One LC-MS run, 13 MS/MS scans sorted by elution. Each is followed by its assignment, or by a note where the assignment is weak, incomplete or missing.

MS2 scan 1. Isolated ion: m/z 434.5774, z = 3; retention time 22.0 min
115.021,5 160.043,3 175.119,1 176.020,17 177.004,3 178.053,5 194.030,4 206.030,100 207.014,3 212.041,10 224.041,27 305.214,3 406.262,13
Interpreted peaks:
175.119 y1
305.214 whole tag
Peptide: (tmtpro)-AGRHC(cam)GALR (low)

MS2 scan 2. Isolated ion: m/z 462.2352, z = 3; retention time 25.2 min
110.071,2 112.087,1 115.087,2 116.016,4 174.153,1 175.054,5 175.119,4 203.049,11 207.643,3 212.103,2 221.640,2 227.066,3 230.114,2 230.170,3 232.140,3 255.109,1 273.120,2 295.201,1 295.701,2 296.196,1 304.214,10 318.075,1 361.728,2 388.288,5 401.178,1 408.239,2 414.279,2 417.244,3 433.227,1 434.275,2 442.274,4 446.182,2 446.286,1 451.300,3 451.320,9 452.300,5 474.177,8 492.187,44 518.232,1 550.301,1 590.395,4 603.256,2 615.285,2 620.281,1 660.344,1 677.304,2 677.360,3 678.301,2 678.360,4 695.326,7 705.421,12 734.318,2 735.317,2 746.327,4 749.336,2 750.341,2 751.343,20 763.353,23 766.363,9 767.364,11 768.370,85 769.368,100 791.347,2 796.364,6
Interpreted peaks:
175.119 y1
232.140 y2
518.232 y5
615.285 y6
442.274 b1
221.640 b1^2
414.279 a1
110.071 imm. H
112.087 imm. R-NH3
Peptide: (tmtpro)-HVDNPNGDGR (high)
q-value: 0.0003

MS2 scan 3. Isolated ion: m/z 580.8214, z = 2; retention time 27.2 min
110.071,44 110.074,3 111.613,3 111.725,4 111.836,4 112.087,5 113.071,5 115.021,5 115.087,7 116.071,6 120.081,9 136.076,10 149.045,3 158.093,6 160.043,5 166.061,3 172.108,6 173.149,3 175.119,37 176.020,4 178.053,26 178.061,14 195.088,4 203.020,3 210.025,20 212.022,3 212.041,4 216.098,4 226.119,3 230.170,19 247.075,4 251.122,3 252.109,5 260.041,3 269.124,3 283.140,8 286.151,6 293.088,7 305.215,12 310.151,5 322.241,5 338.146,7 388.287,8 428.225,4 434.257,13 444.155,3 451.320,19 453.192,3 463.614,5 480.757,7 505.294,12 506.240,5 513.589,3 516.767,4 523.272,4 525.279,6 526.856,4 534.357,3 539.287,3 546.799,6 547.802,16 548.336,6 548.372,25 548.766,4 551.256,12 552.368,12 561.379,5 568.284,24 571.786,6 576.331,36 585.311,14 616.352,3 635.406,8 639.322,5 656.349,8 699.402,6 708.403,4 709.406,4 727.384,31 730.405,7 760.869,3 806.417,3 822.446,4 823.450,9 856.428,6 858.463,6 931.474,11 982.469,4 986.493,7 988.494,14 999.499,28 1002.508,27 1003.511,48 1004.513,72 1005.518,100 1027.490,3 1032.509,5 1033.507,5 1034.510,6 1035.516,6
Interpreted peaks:
175.119 y1
585.311 y5
656.349 y6
727.384 y7
434.257 b1
505.294 b2
576.331 b3
730.405 b5
858.463 b6
158.093 y1-NH3
286.151 y2-NH3
568.284 y5-NH3
639.322 y6-NH3
548.336 a3
226.119 internal-APG
283.140 internal-PGQ
112.087 imm. R-NH3
305.215 whole tag
Peptide: (tmtpro)-EAAPGQQR (very high)
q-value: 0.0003 | Protein's organism: Mus musculus

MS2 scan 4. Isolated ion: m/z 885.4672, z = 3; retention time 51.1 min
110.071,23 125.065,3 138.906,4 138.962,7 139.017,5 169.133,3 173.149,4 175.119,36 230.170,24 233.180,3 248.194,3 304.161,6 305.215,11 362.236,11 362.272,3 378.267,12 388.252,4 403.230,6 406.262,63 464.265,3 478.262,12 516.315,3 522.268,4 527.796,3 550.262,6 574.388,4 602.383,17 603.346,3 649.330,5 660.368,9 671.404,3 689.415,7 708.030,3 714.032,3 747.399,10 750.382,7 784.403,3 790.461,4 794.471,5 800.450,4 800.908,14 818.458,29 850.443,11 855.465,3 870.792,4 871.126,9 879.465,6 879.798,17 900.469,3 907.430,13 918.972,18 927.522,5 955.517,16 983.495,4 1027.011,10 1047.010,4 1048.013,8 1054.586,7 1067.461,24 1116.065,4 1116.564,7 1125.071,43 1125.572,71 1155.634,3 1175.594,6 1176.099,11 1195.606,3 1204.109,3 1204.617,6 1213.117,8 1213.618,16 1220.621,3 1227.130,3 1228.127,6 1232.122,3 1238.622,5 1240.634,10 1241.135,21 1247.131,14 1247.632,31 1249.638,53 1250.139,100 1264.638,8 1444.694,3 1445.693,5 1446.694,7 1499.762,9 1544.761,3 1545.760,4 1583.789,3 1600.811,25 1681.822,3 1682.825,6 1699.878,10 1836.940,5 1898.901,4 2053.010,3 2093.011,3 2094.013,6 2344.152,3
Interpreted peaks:
175.119 y1
304.161 y2
403.230 y3
516.315 y4
603.346 y5
660.368 y6
747.399 y7
907.430 y8
1067.461 y9
1499.762 y10
750.382 y10^2
1600.811 y11
800.908 y11^2
1699.878 y12
850.443 y12^2
1836.940 y13
918.972 y13^2
983.495 y14^2
2053.010 y15
1027.011 y15^2
1125.071 y17^2
406.262 b1
602.383 b3
689.415 b4
818.458 b5
955.517 b6
478.262 b6^2
1054.586 b7
527.796 b7^2
1155.634 b8
794.471 b9^2
1240.634 b17^2
1583.789 y11-NH3
1116.065 y17-H2O^2
1116.564 y17-NH3^2
671.404 b4-H2O
800.450 b5-H2O
1232.122 b17-NH3^2
378.267 a1
574.388 a3
790.461 a5
927.522 a6
879.465 precursor-H2O^3
879.798 precursor-NH3^3
550.262 internal-PVSEH
649.330 internal-PVSEHV
110.071 imm. H
305.215 whole tag
1125.572 y17^2 13C
1241.135 b17^2 13C
Peptide: (tmtpro)-TPVSEHVTK(tmtpro)C(cam)C(cam)SGSLVER (very high)
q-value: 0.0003 | Protein's organism: Mus musculus

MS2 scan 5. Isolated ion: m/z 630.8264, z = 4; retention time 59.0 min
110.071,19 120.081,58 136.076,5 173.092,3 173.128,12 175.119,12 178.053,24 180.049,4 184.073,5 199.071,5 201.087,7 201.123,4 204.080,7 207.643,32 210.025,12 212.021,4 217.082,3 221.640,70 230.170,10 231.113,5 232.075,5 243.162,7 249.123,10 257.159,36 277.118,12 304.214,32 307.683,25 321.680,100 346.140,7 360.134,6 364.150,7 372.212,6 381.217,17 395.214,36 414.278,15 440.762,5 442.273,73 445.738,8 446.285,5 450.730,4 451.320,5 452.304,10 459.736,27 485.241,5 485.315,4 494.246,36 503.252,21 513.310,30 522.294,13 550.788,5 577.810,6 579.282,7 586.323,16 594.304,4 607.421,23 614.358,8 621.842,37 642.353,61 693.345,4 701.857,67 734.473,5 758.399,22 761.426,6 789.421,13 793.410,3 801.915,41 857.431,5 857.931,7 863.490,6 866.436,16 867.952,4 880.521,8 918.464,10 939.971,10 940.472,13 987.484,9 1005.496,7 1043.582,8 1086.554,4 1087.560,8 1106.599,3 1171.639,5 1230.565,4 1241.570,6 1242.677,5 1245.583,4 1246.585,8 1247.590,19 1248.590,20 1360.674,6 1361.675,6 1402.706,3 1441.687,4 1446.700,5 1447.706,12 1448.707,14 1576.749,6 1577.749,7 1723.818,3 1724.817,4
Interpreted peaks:
175.119 y1
607.421 y2
304.214 y2^2
880.521 y5
440.762 y5^2
1043.582 y6
522.294 y6^2
1171.639 y7
586.323 y7^2
1242.677 y8
621.842 y8^2
1402.706 y9
701.857 y9^2
758.399 y10^2
801.915 y11^2
866.436 y12^2
939.971 y13^2
442.273 b1
221.640 b1^2
513.310 b2
257.159 b2^2
642.353 b3
321.680 b3^2
789.421 b4
395.214 b4^2
918.464 b5
459.736 b5^2
1005.496 b6
503.252 b6^2
863.490 y5-NH3
577.810 y7-NH3^2
693.345 y9-NH3^2
857.431 y12-H2O^2
450.730 b5-H2O^2
987.484 b6-H2O
494.246 b6-H2O^2
550.788 b7-H2O^2
414.278 a1
485.315 a2
614.358 a3
761.426 a4
173.092 internal-AE-CO
173.128 internal-SL-CO
199.071 internal-ES-H2O
201.087 internal-AE
201.123 internal-SL
204.080 internal-C(cam)A-CO
217.082 internal-ES
232.075 internal-C(cam)A
249.123 internal-EF-CO
277.118 internal-EF
346.140 internal-FES-H2O
360.134 internal-C(cam)AQ
364.150 internal-FES
110.071 imm. H
120.081 imm. F
136.076 imm. Y
857.931 y12-H2O^2 13C
940.472 y13^2 13C
Peptide: (tmtpro)-HAEFESLC(cam)AQYSADK(tmtpro)R (very high)
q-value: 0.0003 | Protein's organism: Mus musculus

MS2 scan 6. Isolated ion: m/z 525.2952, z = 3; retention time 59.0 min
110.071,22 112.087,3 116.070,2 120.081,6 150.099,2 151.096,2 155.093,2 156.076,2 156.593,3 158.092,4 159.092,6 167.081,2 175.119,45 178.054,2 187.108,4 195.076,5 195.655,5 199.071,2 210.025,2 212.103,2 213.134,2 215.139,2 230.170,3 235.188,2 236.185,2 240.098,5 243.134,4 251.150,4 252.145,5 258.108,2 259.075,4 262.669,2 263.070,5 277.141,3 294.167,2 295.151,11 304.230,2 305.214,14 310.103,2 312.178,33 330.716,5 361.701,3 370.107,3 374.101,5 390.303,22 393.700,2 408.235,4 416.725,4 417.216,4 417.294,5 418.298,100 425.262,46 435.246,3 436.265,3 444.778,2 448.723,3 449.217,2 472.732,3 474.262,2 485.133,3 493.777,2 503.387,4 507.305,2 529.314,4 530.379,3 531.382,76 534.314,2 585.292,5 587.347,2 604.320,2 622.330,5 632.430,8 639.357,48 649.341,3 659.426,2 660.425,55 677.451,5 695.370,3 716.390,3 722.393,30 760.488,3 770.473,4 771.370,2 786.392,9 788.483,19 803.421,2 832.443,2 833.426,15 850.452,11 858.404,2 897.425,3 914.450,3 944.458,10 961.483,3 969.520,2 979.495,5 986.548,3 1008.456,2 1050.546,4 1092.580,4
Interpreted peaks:
175.119 y1
312.178 y2
156.593 y2^2
425.262 y3
213.134 y3^2
262.669 y4^2
639.357 y5
786.392 y6
393.700 y6^2
914.450 y7
418.298 b1
531.382 b2
660.425 b3
788.483 b4
1050.546 b6
158.092 y1-NH3
294.167 y2-H2O
295.151 y2-NH3
408.235 y3-NH3
507.305 y4-NH3
622.330 y5-NH3
722.393 y6-CH4SO
361.701 y6-CH4SO^2
850.452 y7-CH4SO
897.425 y7-NH3
448.723 y7-H2O^2
449.217 y7-NH3^2
979.495 y8-CH4SO
1092.580 y9-CH4SO
770.473 b4-H2O
986.548 b6-CH4SO
390.303 a1
503.387 a2
632.430 a3
760.488 a4
215.139 internal-LE-CO
240.098 internal-EQ-H2O
243.134 internal-LE
251.150 internal-IH
258.108 internal-EQ
263.070 internal-M(ox)D
110.071 imm. H
112.087 imm. R-NH3
305.214 whole tag
Peptide: (tmtpro)-ILEQM(ox)DVIHR (very high)
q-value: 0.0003 | Protein's organism: Mus musculus

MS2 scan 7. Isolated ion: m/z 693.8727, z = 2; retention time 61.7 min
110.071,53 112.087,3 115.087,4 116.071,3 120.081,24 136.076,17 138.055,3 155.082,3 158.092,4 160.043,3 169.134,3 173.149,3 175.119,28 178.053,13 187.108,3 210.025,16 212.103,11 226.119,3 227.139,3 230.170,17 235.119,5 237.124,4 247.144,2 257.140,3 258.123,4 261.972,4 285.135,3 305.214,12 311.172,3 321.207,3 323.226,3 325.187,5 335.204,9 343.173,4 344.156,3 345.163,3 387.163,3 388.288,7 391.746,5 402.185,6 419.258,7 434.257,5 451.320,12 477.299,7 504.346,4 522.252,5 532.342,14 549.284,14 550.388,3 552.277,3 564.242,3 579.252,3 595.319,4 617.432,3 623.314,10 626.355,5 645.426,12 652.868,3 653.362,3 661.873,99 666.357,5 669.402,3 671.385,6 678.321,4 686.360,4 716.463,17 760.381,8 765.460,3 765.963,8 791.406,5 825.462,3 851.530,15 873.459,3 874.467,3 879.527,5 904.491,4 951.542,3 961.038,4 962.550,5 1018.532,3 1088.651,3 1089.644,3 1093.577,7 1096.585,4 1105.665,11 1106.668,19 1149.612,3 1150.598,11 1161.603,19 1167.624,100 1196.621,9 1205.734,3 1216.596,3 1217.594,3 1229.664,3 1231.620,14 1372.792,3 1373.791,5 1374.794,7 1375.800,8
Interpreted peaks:
175.119 y1
419.258 b1
532.342 b2
645.426 b3
716.463 b4
879.527 b5
158.092 y1-NH3
343.173 y3-H2O
344.156 y3-NH3
678.321 y6-CH4SO
791.406 y7-CH4SO
904.491 y8-CH4SO
504.346 a2
617.432 a3
851.530 a5
661.873 precursor-CH4SO^2
112.087 imm. R-NH3
136.076 imm. Y
305.214 whole tag
Peptide: (tmtpro)-NLLAYM(ox)GER (high)
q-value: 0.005 | Protein's organism: Mus musculus

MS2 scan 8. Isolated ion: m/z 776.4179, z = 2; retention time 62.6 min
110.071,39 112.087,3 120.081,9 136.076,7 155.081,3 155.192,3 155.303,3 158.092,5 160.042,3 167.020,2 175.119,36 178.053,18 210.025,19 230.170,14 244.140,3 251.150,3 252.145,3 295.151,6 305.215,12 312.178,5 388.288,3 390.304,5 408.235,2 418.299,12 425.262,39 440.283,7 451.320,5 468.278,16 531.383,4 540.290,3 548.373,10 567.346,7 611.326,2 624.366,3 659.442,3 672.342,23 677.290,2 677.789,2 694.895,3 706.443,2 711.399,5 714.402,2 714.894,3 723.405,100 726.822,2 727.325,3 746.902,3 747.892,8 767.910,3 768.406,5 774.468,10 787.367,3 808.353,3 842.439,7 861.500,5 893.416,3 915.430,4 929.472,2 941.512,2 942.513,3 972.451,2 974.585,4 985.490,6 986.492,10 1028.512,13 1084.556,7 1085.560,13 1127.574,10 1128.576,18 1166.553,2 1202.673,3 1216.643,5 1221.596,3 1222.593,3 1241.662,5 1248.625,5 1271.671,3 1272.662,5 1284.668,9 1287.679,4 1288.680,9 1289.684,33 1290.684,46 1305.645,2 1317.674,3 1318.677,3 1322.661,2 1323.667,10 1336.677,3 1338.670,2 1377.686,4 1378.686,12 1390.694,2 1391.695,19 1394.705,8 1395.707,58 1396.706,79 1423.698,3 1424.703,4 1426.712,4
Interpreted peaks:
175.119 y1
312.178 y2
425.262 y3
540.290 y4
611.326 y5
985.490 y9
1084.556 y10
468.278 b1
567.346 b2
624.366 b3
711.399 b4
842.439 b5
941.512 b6
1127.574 b8
158.092 y1-NH3
295.151 y2-NH3
408.235 y3-NH3
440.283 a1
767.910 precursor-NH3^2
110.071 imm. H
112.087 imm. R-NH3
136.076 imm. Y
305.215 whole tag
768.406 precursor-NH3^2 13C
Peptide: (tmtpro)-YVGSMVADIHR (very high)
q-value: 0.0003 | Protein's organism: Mus musculus

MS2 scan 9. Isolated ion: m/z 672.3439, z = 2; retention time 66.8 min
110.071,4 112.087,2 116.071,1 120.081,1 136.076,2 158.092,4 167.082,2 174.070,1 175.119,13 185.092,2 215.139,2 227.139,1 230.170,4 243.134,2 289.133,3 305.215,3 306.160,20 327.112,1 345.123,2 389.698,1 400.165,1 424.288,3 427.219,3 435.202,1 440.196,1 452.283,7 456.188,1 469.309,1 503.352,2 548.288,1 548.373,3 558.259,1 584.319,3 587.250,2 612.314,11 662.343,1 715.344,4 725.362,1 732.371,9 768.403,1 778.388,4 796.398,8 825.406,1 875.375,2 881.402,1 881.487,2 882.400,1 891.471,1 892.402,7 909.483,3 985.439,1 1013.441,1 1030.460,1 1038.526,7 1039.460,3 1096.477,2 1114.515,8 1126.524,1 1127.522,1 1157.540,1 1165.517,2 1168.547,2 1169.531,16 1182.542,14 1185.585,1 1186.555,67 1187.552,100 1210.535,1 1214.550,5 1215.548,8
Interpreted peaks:
175.119 y1
306.160 y2
435.202 y3
548.288 y4
732.371 y6
892.402 y7
452.283 b1
612.314 b2
796.398 b4
909.483 b5
1038.526 b6
158.092 y1-NH3
289.133 y2-NH3
715.344 y6-NH3
875.375 y7-NH3
778.388 b4-H2O
891.471 b5-H2O
424.288 a1
584.319 a2
768.403 a4
881.487 a5
327.112 internal-C(cam)PS-H2O
345.123 internal-C(cam)PS
427.219 internal-PSIE
558.259 internal-PSIEM
112.087 imm. R-NH3
120.081 imm. F
305.215 whole tag
Peptide: (tmtpro)-FC(cam)PSIEMR (very high)
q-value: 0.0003 | Protein's organism: Mus musculus

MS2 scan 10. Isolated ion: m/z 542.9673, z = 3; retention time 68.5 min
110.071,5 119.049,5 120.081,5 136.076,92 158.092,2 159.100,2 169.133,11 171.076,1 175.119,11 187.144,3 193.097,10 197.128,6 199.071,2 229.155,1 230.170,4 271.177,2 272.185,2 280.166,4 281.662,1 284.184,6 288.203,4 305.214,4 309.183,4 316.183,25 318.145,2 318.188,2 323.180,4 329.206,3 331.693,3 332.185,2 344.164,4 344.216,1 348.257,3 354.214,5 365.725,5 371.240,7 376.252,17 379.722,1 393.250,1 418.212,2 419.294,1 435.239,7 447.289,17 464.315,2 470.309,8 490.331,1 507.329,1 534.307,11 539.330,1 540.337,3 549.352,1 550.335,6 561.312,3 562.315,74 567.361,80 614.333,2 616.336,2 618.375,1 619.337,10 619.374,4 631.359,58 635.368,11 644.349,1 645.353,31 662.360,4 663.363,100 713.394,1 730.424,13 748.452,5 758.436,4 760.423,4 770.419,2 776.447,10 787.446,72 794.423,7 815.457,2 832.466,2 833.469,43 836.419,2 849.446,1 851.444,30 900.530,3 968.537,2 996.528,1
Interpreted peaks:
175.119 y1
288.203 y2
435.239 y3
534.307 y4
631.359 y5
316.183 y5^2
794.423 y6
851.444 y7
376.252 b1
447.289 b2
562.315 b3
663.363 b4
776.447 b5
833.469 b6
996.528 b7
158.092 y1-NH3
271.177 y2-NH3
371.240 y3-CH4SO
418.212 y3-NH3
470.309 y4-CH4SO
567.361 y5-CH4SO
614.333 y5-NH3
284.184 y5-CH4SO^2
730.424 y6-CH4SO
787.446 y7-CH4SO
900.530 y8-CH4SO
645.353 b4-H2O
758.436 b5-H2O
815.457 b6-H2O
348.257 a1
419.294 a2
635.368 a4
748.452 a5
968.537 a7
169.133 internal-PV-CO
197.128 internal-PV
318.145 internal-GYP
344.164 internal-PVM(ox)
136.076 imm. Y
305.214 whole tag
Peptide: (tmtpro)-AADTIGYPVM(ox)IR (very high)
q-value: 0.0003 | Protein's organism: Mus musculus

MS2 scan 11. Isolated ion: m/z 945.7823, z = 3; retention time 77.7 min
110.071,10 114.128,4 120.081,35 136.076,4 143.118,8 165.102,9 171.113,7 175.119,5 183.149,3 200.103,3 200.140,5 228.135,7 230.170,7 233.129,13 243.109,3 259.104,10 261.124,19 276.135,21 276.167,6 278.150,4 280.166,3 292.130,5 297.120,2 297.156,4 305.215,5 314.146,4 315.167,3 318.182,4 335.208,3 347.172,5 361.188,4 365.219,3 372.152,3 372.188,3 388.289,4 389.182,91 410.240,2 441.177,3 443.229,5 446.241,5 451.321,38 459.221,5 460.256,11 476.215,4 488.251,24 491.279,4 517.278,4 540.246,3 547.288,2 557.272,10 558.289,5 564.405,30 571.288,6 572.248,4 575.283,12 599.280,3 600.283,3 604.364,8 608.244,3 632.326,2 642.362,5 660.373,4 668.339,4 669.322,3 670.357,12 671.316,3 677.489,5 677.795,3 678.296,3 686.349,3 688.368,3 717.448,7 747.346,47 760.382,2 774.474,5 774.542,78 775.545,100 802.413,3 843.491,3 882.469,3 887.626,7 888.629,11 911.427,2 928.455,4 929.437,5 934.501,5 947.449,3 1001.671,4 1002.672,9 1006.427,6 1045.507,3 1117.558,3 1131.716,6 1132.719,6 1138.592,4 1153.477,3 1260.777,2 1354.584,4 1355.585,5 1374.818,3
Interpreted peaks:
175.119 y1
276.167 y2
747.346 y7
1006.427 y10
572.248 y11^2
1354.584 y13
677.795 y13^2
491.279 b2
604.364 b3
717.448 b4
774.474 b5
934.501 b6
1138.592 b8
110.071 imm. H
120.081 imm. F
305.215 whole tag
678.296 y13^2 13C
1355.585 y13 13C
Peptide: (tmtpro)-GELLGC(cam)FGLTEPNHGSDPGGMETR (very high)
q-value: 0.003 | Protein's organism: Mus musculus

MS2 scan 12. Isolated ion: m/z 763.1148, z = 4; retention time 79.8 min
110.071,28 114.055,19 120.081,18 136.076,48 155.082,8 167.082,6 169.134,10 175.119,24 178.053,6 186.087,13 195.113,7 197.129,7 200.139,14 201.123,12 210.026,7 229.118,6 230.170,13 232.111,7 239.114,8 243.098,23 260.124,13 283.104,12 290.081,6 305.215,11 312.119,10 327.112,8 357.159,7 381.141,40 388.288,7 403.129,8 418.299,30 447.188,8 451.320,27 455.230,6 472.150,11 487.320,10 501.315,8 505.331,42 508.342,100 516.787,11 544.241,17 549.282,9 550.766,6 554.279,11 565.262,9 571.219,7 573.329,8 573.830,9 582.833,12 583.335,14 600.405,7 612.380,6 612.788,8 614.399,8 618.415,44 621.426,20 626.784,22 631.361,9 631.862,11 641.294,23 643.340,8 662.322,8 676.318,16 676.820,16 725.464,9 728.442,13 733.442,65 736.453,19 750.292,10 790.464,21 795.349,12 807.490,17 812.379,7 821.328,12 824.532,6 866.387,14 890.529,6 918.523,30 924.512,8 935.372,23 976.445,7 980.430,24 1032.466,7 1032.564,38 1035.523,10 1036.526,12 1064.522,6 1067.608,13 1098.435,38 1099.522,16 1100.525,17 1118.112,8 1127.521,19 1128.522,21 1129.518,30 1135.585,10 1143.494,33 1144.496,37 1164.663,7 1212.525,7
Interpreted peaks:
451.320 y1
508.342 y2
621.426 y3
736.453 y4
807.490 y5
1067.608 y7
1164.663 y8
582.833 y8^2
631.361 y9^2
114.055 b1
243.098 b2
403.129 b3
790.464 y5-NH3
573.830 y8-H2O^2
357.159 internal-C(cam)VP
447.188 internal-PYAD
455.230 internal-PPPY
544.241 internal-PPYAD
641.294 internal-PPPYAD
136.076 imm. Y
305.215 whole tag
583.335 y8^2 13C
631.862 y9^2 13C
Peptide: (ac)-AEC(cam)C(cam)VPVC(cam)PRPM(ox)C(cam)IPPPYADLGK(tmtpro) (very high)
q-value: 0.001 | Protein's organism: Mus musculus

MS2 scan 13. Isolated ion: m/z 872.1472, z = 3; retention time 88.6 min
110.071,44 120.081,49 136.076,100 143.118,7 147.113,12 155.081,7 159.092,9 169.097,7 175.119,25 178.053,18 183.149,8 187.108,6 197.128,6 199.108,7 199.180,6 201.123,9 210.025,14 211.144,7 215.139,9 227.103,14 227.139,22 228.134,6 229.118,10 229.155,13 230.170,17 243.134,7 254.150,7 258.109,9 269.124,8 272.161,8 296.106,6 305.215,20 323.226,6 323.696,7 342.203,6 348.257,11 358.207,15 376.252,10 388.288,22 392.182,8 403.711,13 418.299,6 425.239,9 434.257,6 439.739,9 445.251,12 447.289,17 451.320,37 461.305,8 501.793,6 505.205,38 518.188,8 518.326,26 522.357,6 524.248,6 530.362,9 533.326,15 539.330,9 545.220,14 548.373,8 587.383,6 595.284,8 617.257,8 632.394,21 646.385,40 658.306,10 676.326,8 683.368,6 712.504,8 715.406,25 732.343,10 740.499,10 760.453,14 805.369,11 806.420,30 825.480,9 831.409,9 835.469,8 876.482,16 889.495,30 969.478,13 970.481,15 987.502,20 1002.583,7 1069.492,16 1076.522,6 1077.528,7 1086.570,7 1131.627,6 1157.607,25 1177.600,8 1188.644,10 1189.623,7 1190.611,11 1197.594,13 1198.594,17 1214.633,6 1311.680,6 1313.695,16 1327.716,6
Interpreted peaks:
175.119 y1
524.248 y4
595.284 y5
732.343 y6
831.409 y7
987.502 y9
1157.607 y11
1313.695 y13
434.257 b1
533.326 b2
632.394 b3
760.453 b4
889.495 b5
1002.583 b6
1131.627 b7
1188.644 b8
970.481 y9-NH3
228.134 internal-GLG
110.071 imm. H
136.076 imm. Y
305.215 whole tag
Peptide: (tmtpro)-EVVQELEGLGVGIGVVHAGYER (very high)
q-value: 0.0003 | Protein's organism: Mus musculus

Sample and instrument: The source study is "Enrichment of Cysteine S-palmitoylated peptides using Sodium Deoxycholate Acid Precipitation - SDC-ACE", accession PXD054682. Species in the dataset: Acyrthosiphon pisum and Mus musculus. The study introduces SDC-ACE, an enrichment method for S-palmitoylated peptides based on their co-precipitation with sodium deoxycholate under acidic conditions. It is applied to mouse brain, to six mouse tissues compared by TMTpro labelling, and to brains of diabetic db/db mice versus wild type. Conditions of this sample: material: tissue membrane protein fraction (pooled TMT mix of six tissues); tmt channels: kidney, heart, brain, liver, brown adipose tissue, white adipose tissue (2 replicates each), tissue mixture; extract: SDC-ACE enriched de-palmitoylated peptides; method: TMTpro labelling, high pH RP fractionation, Orbitrap Exploris 480, HCD; fraction: high pH fraction 05. The proteins underwent trypsin digestion. The method of fragmentation was HCD.